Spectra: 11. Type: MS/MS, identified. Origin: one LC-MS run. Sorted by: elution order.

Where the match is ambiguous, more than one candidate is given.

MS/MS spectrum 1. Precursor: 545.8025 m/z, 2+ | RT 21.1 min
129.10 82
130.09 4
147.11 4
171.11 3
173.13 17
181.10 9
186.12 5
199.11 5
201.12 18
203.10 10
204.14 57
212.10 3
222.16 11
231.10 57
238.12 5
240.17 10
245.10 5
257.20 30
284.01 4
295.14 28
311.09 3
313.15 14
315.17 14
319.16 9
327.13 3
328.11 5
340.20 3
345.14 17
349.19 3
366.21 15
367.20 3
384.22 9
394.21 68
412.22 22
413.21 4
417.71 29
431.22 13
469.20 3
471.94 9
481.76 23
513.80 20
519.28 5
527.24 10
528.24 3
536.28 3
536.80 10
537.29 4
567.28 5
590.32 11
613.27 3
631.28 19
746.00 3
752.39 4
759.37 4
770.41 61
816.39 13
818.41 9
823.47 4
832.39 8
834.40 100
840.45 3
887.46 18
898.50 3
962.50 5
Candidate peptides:
1. KKPM(+15.99)ASLDGK (0.99)
Species: Homo sapiens
Neutral mass: 1089.590 Da
Annotated peaks:
129.10 82 y1-H2O
130.09 4 y1-NH3
147.11 4 y1
171.11 3 unknown
173.13 17 unknown
181.10 9 unknown
186.12 5 y2-H2O
199.11 5 unknown
201.12 18 unknown
203.10 10 unknown
204.14 57 y2
212.10 3 unknown
222.16 11 unknown
231.10 57 unknown
238.12 5 unknown
240.17 10 b2-NH3
245.10 5 unknown
257.20 30 b2
284.01 4 unknown
295.14 28 unknown
311.09 3 unknown
313.15 14 unknown
315.17 14 unknown
319.16 9 y3
327.13 3 unknown
328.11 5 unknown
340.20 3 unknown
345.14 17 unknown
349.19 3 unknown
366.21 15 unknown
367.20 3 unknown
384.22 9 unknown
394.21 68 unknown
412.22 22 unknown
413.21 4 unknown
417.71 29 y8^2
431.22 13 unknown
469.20 3 unknown
471.94 9 unknown
481.76 23 y9^2
513.80 20 parent-CH4SO^2
519.28 5 y5
527.24 10 unknown
528.24 3 unknown
536.28 3 unknown
536.80 10 parent-H2O^2
537.29 4 parent-NH3^2
567.28 5 unknown
590.32 11 y6
613.27 3 unknown
631.28 19 int. PM(+15.99)ASLD
746.00 3 unknown
752.39 4 unknown
759.37 4 unknown
770.41 61 y8-CH4SO
816.39 13 y8-H2O
818.41 9 unknown
823.47 4 b8-CH4SO
832.39 8 unknown
834.40 100 y8
840.45 3 unknown
887.46 18 b8
898.50 3 y9-CH4SO
962.50 5 y9

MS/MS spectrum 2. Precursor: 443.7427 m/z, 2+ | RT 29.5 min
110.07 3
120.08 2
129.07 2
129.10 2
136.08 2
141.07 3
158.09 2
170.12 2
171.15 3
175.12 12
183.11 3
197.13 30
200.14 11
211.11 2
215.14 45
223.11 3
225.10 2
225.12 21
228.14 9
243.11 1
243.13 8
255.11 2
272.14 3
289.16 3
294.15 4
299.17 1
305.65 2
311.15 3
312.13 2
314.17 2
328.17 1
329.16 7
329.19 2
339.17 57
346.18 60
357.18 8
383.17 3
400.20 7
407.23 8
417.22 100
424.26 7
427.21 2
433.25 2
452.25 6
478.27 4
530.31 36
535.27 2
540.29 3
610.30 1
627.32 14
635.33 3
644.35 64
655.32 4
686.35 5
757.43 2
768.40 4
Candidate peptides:
1. ELNLAGNR (0.99)
Species: Homo sapiens
Neutral mass: 885.471 Da
Annotated peaks:
110.07 3 unknown
120.08 2 unknown
129.07 2 int. AG
129.10 2 unknown
136.08 2 unknown
141.07 3 unknown
158.09 2 y1-NH3
170.12 2 unknown
171.15 3 unknown
175.12 12 y1
183.11 3 unknown
197.13 30 unknown
200.14 11 int. LN-CO
211.11 2 unknown
215.14 45 a2
223.11 3 unknown
225.10 2 unknown
225.12 21 b2-H2O
228.14 9 int. LN
243.11 1 int. AGN
243.13 8 b2
255.11 2 unknown
272.14 3 y2-NH3
289.16 3 y2
294.15 4 unknown
299.17 1 int. NLA
305.65 2 unknown
311.15 3 unknown
312.13 2 unknown
314.17 2 y6-NH3^2
328.17 1 y3-H2O
329.16 7 y3-NH3
329.19 2 unknown
339.17 57 b3-H2O
346.18 60 y3
357.18 8 b3
383.17 3 unknown
400.20 7 y4-NH3
407.23 8 unknown
417.22 100 y4
424.26 7 unknown
427.21 2 unknown
433.25 2 unknown
452.25 6 b4-H2O
478.27 4 unknown
530.31 36 y5
535.27 2 unknown
540.29 3 unknown
610.30 1 unknown
627.32 14 y6-NH3
635.33 3 unknown
644.35 64 y6
655.32 4 unknown
686.35 5 unknown
757.43 2 y7
768.40 4 unknown

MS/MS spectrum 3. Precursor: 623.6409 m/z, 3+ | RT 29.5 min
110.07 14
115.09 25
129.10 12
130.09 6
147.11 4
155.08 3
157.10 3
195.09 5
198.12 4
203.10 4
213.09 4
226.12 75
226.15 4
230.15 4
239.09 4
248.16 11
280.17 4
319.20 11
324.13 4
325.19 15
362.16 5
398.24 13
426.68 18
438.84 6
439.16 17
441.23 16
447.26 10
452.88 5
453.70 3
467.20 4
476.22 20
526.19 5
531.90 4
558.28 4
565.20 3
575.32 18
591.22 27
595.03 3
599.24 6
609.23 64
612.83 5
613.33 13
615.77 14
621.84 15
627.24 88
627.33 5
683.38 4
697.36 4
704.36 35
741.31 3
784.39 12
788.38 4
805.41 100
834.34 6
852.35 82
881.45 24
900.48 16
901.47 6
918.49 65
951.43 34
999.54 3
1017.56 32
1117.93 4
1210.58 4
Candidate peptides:
1. HGEDSTPQVLTEQQATK (0.99)
Species: Homo sapiens
Neutral mass: 1867.901 Da
Annotated peaks:
110.07 14 immonium H
115.09 25 unknown
129.10 12 y1-H2O
130.09 6 y1-NH3
147.11 4 y1
155.08 3 unknown
157.10 3 unknown
195.09 5 b2
198.12 4 int. PQ-CO
203.10 4 unknown
213.09 4 unknown
226.12 75 int. PQ
226.15 4 unknown
230.15 4 y2-H2O
239.09 4 unknown
248.16 11 y2
280.17 4 unknown
319.20 11 y3
324.13 4 b3
325.19 15 int. PQV
362.16 5 unknown
398.24 13 unknown
426.68 18 b8^2
438.84 6 unknown
439.16 17 b4
441.23 16 unknown
447.26 10 y4
452.88 5 unknown
453.70 3 unknown
467.20 4 b9-H2O^2
476.22 20 b9^2
526.19 5 b5
531.90 4 unknown
558.28 4 unknown
565.20 3 unknown
575.32 18 y5
591.22 27 unknown
595.03 3 unknown
599.24 6 a6
609.23 64 b6-H2O
612.83 5 y11-H2O^2
613.33 13 y11-NH3^2
615.77 14 unknown
621.84 15 y11^2
627.24 88 b6
627.33 5 unknown
683.38 4 unknown
697.36 4 unknown
704.36 35 y6
741.31 3 unknown
784.39 12 unknown
788.38 4 y7-NH3
805.41 100 y7
834.34 6 b8-H2O
852.35 82 b8
881.45 24 unknown
900.48 16 y8-H2O
901.47 6 y8-NH3
918.49 65 y8
951.43 34 b9
999.54 3 y9-H2O
1017.56 32 y9
1117.93 4 unknown
1210.58 4 unknown

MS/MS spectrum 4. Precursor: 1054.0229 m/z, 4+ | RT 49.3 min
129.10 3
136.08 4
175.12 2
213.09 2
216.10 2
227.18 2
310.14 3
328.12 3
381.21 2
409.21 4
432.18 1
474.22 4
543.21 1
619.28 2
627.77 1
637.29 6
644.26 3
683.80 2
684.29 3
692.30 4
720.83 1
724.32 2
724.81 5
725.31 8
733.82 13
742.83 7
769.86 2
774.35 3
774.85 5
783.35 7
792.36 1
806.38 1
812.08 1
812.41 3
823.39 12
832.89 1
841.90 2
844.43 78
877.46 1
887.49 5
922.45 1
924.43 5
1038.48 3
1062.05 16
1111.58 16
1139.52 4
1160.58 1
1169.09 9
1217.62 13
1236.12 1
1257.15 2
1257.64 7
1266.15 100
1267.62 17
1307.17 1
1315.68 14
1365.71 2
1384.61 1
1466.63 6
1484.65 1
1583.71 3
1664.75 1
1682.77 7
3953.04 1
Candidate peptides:
1. KSEEYSVTNTDETVVPPDVPSYLSSQGTLSDRQETVVR (0.90)
Species: Homo sapiens
Neutral mass: 4212.062 Da
Annotated peaks:
129.10 3 unknown
136.08 4 immonium Y
175.12 2 y1
213.09 2 int. PD
216.10 2 int. TN
227.18 2 unknown
310.14 3 b5-H2O^2
328.12 3 unknown
381.21 2 unknown
409.21 4 int. VPPD
432.18 1 int. TNTD
474.22 4 b4
543.21 1 unknown
619.28 2 b5-H2O
627.77 1 b11^2
637.29 6 b5
644.26 3 unknown
683.80 2 b12-NH3^2
684.29 3 unknown
692.30 4 b12^2
720.83 1 unknown
724.32 2 b6
724.81 5 unknown
725.31 8 unknown
733.82 13 b13-H2O^2
742.83 7 b13^2
769.86 2 unknown
774.35 3 unknown
774.85 5 unknown
783.35 7 b14-H2O^2
792.36 1 b14^2
806.38 1 unknown
812.08 1 y22^3
812.41 3 y22^3 isotope
823.39 12 b7
832.89 1 b15-H2O^2
841.90 2 b15^2
844.43 78 y23^3
877.46 1 y24^3
887.49 5 unknown
922.45 1 unknown
924.43 5 b8
1038.48 3 b9
1062.05 16 y19^2
1111.58 16 y20^2
1139.52 4 b10
1160.58 1 y21-NH3^2
1169.09 9 y21^2
1217.62 13 y22^2
1236.12 1 unknown
1257.15 2 y23-H2O^2
1257.64 7 y23-NH3^2
1266.15 100 y23^2
1267.62 17 unknown
1307.17 1 y24-NH3^2
1315.68 14 y24^2
1365.71 2 unknown
1384.61 1 unknown
1466.63 6 b13-H2O
1484.65 1 b13
1583.71 3 b14
1664.75 1 unknown
1682.77 7 b15
3953.04 1 unknown

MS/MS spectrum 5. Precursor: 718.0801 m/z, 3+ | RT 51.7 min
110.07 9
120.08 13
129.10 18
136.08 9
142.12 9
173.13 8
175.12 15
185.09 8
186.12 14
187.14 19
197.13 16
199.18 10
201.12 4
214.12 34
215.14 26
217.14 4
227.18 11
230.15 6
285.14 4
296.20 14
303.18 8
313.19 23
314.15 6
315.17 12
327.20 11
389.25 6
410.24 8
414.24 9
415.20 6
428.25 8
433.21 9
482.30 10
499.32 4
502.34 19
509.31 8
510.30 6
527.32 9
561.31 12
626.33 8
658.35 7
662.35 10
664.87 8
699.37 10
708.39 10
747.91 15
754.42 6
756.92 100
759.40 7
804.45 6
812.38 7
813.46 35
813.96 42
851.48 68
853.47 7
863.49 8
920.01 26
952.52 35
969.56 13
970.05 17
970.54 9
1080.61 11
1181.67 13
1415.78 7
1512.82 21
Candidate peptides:
1. LTVNVLPSFTKTPHDITIR (0.99)
Species: Homo sapiens
Neutral mass: 2151.218 Da
Annotated peaks:
110.07 9 immonium H
120.08 13 immonium F
129.10 18 unknown
136.08 9 unknown
142.12 9 unknown
173.13 8 int. TV-CO
175.12 15 y1
185.09 8 int. PS
186.12 14 y3-H2O^2
187.14 19 a2
197.13 16 b2-H2O
199.18 10 unknown
201.12 4 int. TV
214.12 34 int. VN
215.14 26 b2
217.14 4 unknown
227.18 11 unknown
230.15 6 int. TK
285.14 4 unknown
296.20 14 b3-H2O
303.18 8 unknown
313.19 23 int. VNV
314.15 6 unknown
315.17 12 int. TVN
327.20 11 int. NVL
389.25 6 y3
410.24 8 b4-H2O
414.24 9 int. TVNV
415.20 6 unknown
428.25 8 b4
433.21 9 int. PSFT
482.30 10 unknown
499.32 4 a5
502.34 19 y4
509.31 8 b5-H2O
510.30 6 b5-NH3
527.32 9 b5
561.31 12 int. PSFTK
626.33 8 unknown
658.35 7 unknown
662.35 10 int. PSFTKT
664.87 8 y11^2
699.37 10 unknown
708.39 10 y12^2
747.91 15 y13-H2O^2
754.42 6 y6
756.92 100 y13^2
759.40 7 unknown
804.45 6 y14-H2O^2
812.38 7 unknown
813.46 35 y14^2
813.96 42 y14^2 isotope
851.48 68 y7
853.47 7 unknown
863.49 8 unknown
920.01 26 y16^2
952.52 35 y8
969.56 13 unknown
970.05 17 unknown
970.54 9 unknown
1080.61 11 y9
1181.67 13 y10
1415.78 7 y12
1512.82 21 y13

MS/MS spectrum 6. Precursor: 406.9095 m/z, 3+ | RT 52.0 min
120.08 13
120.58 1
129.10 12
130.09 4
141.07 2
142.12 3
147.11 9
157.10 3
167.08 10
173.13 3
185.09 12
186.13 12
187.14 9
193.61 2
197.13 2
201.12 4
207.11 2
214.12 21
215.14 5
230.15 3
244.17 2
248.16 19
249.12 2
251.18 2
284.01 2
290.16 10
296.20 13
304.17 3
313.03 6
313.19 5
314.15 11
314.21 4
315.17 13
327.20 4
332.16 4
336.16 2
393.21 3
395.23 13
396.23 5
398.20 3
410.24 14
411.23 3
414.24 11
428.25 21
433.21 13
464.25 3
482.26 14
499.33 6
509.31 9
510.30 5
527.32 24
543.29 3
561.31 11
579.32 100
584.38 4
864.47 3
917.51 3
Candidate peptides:
1. LTVNVLPSFTK (0.99)
Species: Homo sapiens
Neutral mass: 1217.707 Da
Annotated peaks:
120.08 13 immonium F
120.58 1 unknown
129.10 12 y1-H2O
130.09 4 y1-NH3
141.07 2 unknown
142.12 3 unknown
147.11 9 y1
157.10 3 int. PS-CO
167.08 10 int. PS-H2O
173.13 3 int. TV-CO
185.09 12 int. PS
186.13 12 int. VN-CO
187.14 9 a2
193.61 2 unknown
197.13 2 b2-H2O
201.12 4 int. TV
207.11 2 unknown
214.12 21 int. VN
215.14 5 b2
230.15 3 y2-H2O
244.17 2 unknown
248.16 19 y2
249.12 2 int. FT
251.18 2 unknown
284.01 2 unknown
290.16 10 y5^2
296.20 13 b3-H2O
304.17 3 unknown
313.03 6 unknown
313.19 5 int. VNV
314.15 11 int. PSF-H2O
314.21 4 b3
315.17 13 int. TVN
327.20 4 int. NVL
332.16 4 int. PSF
336.16 2 int. SFT
393.21 3 unknown
395.23 13 y3
396.23 5 unknown
398.20 3 unknown
410.24 14 b4-H2O
411.23 3 b4-NH3
414.24 11 int. TVNV
428.25 21 b4
433.21 13 int. PSFT
464.25 3 y4-H2O
482.26 14 y4
499.33 6 a5
509.31 9 b5-H2O
510.30 5 b5-NH3
527.32 24 b5
543.29 3 unknown
561.31 11 y5-H2O
579.32 100 y5
584.38 4 unknown
864.47 3 unknown
917.51 3 unknown

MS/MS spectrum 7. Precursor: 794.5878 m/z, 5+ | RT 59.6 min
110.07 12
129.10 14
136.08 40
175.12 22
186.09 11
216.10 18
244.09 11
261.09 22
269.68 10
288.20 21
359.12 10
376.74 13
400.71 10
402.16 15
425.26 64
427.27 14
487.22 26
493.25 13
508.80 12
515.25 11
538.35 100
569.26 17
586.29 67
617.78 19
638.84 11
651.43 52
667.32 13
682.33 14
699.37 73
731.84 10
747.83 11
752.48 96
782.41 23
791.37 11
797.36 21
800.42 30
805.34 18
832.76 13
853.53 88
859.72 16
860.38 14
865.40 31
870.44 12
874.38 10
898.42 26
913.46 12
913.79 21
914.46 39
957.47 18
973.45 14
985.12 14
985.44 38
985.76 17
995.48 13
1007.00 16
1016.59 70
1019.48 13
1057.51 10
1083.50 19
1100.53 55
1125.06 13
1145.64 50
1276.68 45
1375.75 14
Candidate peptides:
1. KDNEVLTNADMENFVHVHAQDGEVMEYTTILHLR (0.99)
Species: Homo sapiens
Neutral mass: 3967.903 Da
Annotated peaks:
110.07 12 immonium H
129.10 14 unknown
136.08 40 immonium Y
175.12 22 y1
186.09 11 int. NA
216.10 18 int. TN
244.09 11 int. NE
261.09 22 int. ME
269.68 10 y4^2
288.20 21 y2
359.12 10 int. DNE
376.74 13 y6^2
400.71 10 b7^2
402.16 15 int. TNAD
425.26 64 y3
427.27 14 y7^2
487.22 26 b4
493.25 13 b9^2
508.80 12 y8^2
515.25 11 unknown
538.35 100 y4
569.26 17 b5-NH3
586.29 67 b5
617.78 19 unknown
638.84 11 y10^2
651.43 52 y5
667.32 13 unknown
682.33 14 unknown
699.37 73 b6
731.84 10 unknown
747.83 11 unknown
752.48 96 y6
782.41 23 b7-H2O
791.37 11 unknown
797.36 21 unknown
800.42 30 b7
805.34 18 unknown
832.76 13 unknown
853.53 88 y7
859.72 16 unknown
860.38 14 unknown
865.40 31 b23^3
870.44 12 y22^3
874.38 10 unknown
898.42 26 b24^3
913.46 12 unknown
913.79 21 unknown
914.46 39 b8
957.47 18 unknown
973.45 14 unknown
985.12 14 b26^3
985.44 38 b26^3 isotope
985.76 17 unknown
995.48 13 y25^3
1007.00 16 y17^2
1016.59 70 y8
1019.48 13 unknown
1057.51 10 unknown
1083.50 19 b10-NH3
1100.53 55 b10
1125.06 13 y19^2
1145.64 50 y9
1276.68 45 y10
1375.75 14 y11

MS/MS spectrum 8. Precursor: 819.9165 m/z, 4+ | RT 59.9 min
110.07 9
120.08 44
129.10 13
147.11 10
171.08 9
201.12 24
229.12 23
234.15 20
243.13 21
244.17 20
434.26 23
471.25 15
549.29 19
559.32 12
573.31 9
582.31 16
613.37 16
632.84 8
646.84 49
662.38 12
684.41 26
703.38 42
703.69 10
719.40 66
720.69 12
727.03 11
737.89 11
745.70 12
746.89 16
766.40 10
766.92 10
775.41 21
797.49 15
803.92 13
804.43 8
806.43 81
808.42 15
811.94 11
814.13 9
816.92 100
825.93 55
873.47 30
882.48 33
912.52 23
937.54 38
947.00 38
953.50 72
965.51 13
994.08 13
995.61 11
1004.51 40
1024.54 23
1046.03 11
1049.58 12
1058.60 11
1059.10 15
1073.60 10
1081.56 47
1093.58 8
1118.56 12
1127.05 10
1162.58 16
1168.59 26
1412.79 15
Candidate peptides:
1. SLRVLDLDHNEISGTIEDTSGAFSGLDSLSK (0.99)
Species: Homo sapiens
Neutral mass: 3275.637 Da
Annotated peaks:
110.07 9 immonium H
120.08 44 immonium F
129.10 13 y1-H2O
147.11 10 y1
171.08 9 unknown
201.12 24 b2
229.12 23 int. LD
234.15 20 y2
243.13 21 int. EI
244.17 20 unknown
434.26 23 y4
471.25 15 unknown
549.29 19 y5
559.32 12 unknown
573.31 9 b10-H2O^2
582.31 16 b10^2
613.37 16 unknown
632.84 8 unknown
646.84 49 b11^2
662.38 12 y6
684.41 26 b6
703.38 42 b12^2
703.69 10 b19^3
719.40 66 y7
720.69 12 unknown
727.03 11 unknown
737.89 11 b13-H2O^2
745.70 12 unknown
746.89 16 b13^2
766.40 10 b14-H2O^2
766.92 10 unknown
775.41 21 b14^2
797.49 15 b7
803.92 13 unknown
804.43 8 unknown
806.43 81 y8
808.42 15 unknown
811.94 11 unknown
814.13 9 unknown
816.92 100 b15-H2O^2
825.93 55 b15^2
873.47 30 b16-H2O^2
882.48 33 b16^2
912.52 23 b8
937.54 38 unknown
947.00 38 b17^2
953.50 72 y9
965.51 13 unknown
994.08 13 unknown
995.61 11 unknown
1004.51 40 b18^2
1024.54 23 y10
1046.03 11 b19-H2O^2
1049.58 12 b9
1058.60 11 unknown
1059.10 15 unknown
1073.60 10 unknown
1081.56 47 y11
1093.58 8 unknown
1118.56 12 b21-NH3^2
1127.05 10 b21^2
1162.58 16 b22^2
1168.59 26 y12
1412.79 15 unknown

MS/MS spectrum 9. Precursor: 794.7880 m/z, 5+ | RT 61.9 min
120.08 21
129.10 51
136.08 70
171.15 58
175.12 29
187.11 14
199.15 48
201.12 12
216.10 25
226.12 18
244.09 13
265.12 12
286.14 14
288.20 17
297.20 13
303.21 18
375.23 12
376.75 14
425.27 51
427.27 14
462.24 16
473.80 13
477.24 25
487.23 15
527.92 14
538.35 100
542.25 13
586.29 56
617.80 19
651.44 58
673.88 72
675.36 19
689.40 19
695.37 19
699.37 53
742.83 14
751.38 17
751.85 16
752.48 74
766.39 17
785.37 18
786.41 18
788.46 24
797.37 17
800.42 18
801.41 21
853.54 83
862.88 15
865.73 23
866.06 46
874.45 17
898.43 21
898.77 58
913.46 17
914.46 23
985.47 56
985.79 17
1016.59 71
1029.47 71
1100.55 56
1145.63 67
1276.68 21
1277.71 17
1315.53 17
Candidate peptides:
1. KDNEVLTNADMENFVHVHAQDGEVMEYTTILHLR at M+1 (0.85)
Species: Homo sapiens
Neutral mass: 3968.904 Da (M+1 peak)
Annotated peaks:
120.08 21 immonium F
129.10 51 unknown
136.08 70 immonium Y
171.15 58 unknown
175.12 29 y1
187.11 14 unknown
199.15 48 unknown
201.12 12 unknown
216.10 25 int. TN
226.12 18 b2-H2O
244.09 13 int. NE
265.12 12 int. YT
286.14 14 int. GEV
288.20 17 y2
297.20 13 unknown
303.21 18 unknown
375.23 12 unknown
376.75 14 y6^2
425.27 51 y3
427.27 14 y7^2
462.24 16 unknown
473.80 13 unknown
477.24 25 unknown
487.23 15 b4
527.92 14 unknown
538.35 100 y4
542.25 13 b10-NH3^2
586.29 56 b5
617.80 19 unknown
651.44 58 y5
673.88 72 unknown
675.36 19 unknown
689.40 19 unknown
695.37 19 unknown
699.37 53 b6
742.83 14 unknown
751.38 17 unknown
751.85 16 unknown
752.48 74 y6
766.39 17 unknown
785.37 18 unknown
786.41 18 unknown
788.46 24 unknown
797.37 17 unknown
800.42 18 b7
801.41 21 unknown
853.54 83 y7
862.88 15 unknown
865.73 23 unknown
866.06 46 unknown
874.45 17 unknown
898.43 21 b24^3
898.77 58 b24^3 isotope
913.46 17 y23^3
914.46 23 b8
985.47 56 unknown
985.79 17 unknown
1016.59 71 y8
1029.47 71 unknown
1100.55 56 b10
1145.63 67 y9
1276.68 21 y10
1277.71 17 unknown
1315.53 17 unknown

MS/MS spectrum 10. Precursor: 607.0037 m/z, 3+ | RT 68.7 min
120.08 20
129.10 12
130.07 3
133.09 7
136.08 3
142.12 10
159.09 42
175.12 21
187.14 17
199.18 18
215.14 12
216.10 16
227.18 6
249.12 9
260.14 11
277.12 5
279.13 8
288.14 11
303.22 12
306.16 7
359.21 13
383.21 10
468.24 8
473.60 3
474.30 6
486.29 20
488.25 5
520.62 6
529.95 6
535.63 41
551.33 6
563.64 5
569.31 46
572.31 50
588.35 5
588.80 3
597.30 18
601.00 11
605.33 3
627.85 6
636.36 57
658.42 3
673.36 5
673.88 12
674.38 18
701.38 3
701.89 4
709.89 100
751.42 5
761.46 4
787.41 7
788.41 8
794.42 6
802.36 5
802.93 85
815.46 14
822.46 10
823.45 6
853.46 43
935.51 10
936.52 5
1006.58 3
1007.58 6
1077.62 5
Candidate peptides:
1. ITWFKGDRPLSLTER (0.99)
Species: Homo sapiens
Neutral mass: 1817.989 Da
Annotated peaks:
120.08 20 immonium F
129.10 12 unknown
130.07 3 unknown
133.09 7 unknown
136.08 3 unknown
142.12 10 unknown
159.09 42 immonium W
175.12 21 y1
187.14 17 a2
199.18 18 unknown
215.14 12 b2
216.10 16 unknown
227.18 6 unknown
249.12 9 unknown
260.14 11 int. TW-CO
277.12 5 unknown
279.13 8 unknown
288.14 11 int. TW
303.22 12 unknown
306.16 7 unknown
359.21 13 unknown
383.21 10 b3-H2O
468.24 8 unknown
473.60 3 y12^3
474.30 6 unknown
486.29 20 y8^2
488.25 5 unknown
520.62 6 unknown
529.95 6 unknown
535.63 41 y13^3
551.33 6 unknown
563.64 5 unknown
569.31 46 y14^3
572.31 50 y10^2
588.35 5 unknown
588.80 3 unknown
597.30 18 unknown
601.00 11 parent-H2O^3
605.33 3 y5
627.85 6 y11-NH3^2
636.36 57 y11^2
658.42 3 unknown
673.36 5 unknown
673.88 12 unknown
674.38 18 unknown
701.38 3 y6-NH3
701.89 4 unknown
709.89 100 y12^2
751.42 5 unknown
761.46 4 unknown
787.41 7 unknown
788.41 8 unknown
794.42 6 y13-NH3^2
802.36 5 unknown
802.93 85 y13^2
815.46 14 y7
822.46 10 unknown
823.45 6 unknown
853.46 43 y14^2
935.51 10 unknown
936.52 5 unknown
1006.58 3 unknown
1007.58 6 unknown
1077.62 5 unknown

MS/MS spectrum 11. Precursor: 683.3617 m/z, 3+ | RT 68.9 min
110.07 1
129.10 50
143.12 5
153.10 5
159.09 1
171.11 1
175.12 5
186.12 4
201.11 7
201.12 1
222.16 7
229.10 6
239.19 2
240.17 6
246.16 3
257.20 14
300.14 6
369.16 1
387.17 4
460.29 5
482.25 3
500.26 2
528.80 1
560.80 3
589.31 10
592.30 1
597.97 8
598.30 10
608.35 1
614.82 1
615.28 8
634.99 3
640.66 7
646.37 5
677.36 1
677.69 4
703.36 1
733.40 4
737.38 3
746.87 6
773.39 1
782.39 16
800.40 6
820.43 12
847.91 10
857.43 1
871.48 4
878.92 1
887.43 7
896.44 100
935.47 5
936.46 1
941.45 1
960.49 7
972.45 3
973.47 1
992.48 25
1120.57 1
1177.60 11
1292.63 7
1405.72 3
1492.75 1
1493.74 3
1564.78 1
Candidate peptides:
1. KKPMASLDGKGDSSWTLAR (0.99)
Species: Homo sapiens
Neutral mass: 2047.063 Da
Annotated peaks:
110.07 1 unknown
129.10 50 b2^2
143.12 5 unknown
153.10 5 unknown
159.09 1 immonium W
171.11 1 unknown
175.12 5 y1
186.12 4 int. GK
201.11 7 int. PM-CO
201.12 1 int. SL
222.16 7 unknown
229.10 6 int. PM
239.19 2 b2-H2O
240.17 6 b2-NH3
246.16 3 y2
257.20 14 b2
300.14 6 int. PMA
369.16 1 unknown
387.17 4 int. PMAS
460.29 5 y4
482.25 3 unknown
500.26 2 unknown
528.80 1 b10^2
560.80 3 y10^2
589.31 10 y11^2
592.30 1 unknown
597.97 8 y17^3
598.30 10 y17^3 isotope
608.35 1 unknown
614.82 1 b12^2
615.28 8 int. PMASLD
634.99 3 unknown
640.66 7 y18^3
646.37 5 y5
677.36 1 parent-H2O^3
677.69 4 parent-NH3^3
703.36 1 y13^2
733.40 4 y6
737.38 3 unknown
746.87 6 y14^2
773.39 1 y15-H2O^2
782.39 16 y15^2
800.40 6 unknown
820.43 12 y7
847.91 10 y16^2
857.43 1 unknown
871.48 4 b8
878.92 1 unknown
887.43 7 y17-H2O^2
896.44 100 y17^2
935.47 5 y8
936.46 1 unknown
941.45 1 unknown
960.49 7 y18^2
972.45 3 unknown
973.47 1 unknown
992.48 25 y9
1120.57 1 y10
1177.60 11 y11
1292.63 7 y12
1405.72 3 y13
1492.75 1 y14
1493.74 3 unknown
1564.78 1 unknown

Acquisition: Organism: Homo sapiens. The peptides come from proteins digested with trypsin. Precursors were fragmented using HCD.